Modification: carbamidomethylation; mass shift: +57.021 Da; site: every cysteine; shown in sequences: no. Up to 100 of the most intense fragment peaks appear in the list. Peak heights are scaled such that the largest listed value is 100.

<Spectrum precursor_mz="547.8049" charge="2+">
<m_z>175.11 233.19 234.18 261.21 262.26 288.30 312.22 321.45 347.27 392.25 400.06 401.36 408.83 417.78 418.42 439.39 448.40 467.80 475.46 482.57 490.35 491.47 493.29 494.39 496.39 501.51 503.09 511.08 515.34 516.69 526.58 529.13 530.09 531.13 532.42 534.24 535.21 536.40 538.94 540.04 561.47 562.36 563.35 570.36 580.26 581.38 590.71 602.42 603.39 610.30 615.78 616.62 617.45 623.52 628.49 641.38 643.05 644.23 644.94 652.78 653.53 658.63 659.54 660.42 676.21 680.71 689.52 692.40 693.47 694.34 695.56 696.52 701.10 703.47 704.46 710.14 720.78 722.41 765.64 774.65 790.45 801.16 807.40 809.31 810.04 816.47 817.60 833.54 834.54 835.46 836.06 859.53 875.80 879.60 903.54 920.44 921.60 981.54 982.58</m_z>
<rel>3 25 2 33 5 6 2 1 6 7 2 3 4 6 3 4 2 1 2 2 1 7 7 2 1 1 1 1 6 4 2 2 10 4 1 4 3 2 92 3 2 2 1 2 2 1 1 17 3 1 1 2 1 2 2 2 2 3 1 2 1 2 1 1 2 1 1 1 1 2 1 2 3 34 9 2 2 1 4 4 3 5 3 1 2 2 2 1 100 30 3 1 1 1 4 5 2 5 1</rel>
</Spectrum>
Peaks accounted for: 834.54 y7; 538.94 prec-H2O^2+; 703.47 y6; 261.21 b2; 835.46 y7 iso1; 233.19 a2; 602.42 y5; 704.46 y6 iso1; 493.29 b4; 392.25 b3; 288.30 y2; 417.78 y7^2+; 515.34 y4; 920.44 b8; 981.54 y8; 903.54 b8-NH3; 401.36 y3; 603.39 y5 iso1; 807.40 b7; 790.45 b7-NH3; 175.11 y1; 562.36 b5-H2O; 921.60 b8 iso1; 816.47 y7-H2O; 494.39 b4 iso1; 982.58 y8 iso1
Best match: IFMTSNLIR
ID confidence: confident, 99%
Alternative assignments: none
Modifications: none; Calculated monoisotopic mass: 1093.5954 Da; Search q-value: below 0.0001; Observed mass: 1093.595 Da; Residues the ladder does not order: none

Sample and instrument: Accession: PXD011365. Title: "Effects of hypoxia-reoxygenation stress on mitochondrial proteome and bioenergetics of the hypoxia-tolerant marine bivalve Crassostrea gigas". Sample organism: Magallana gigas. Sample conditions: material: gill mitochondria; extract: phosphoprotein-enriched mitochondrial proteins. enzyme=trypsin. Low-resolution MS/MS; allow 0.5 m/z on fragment masses.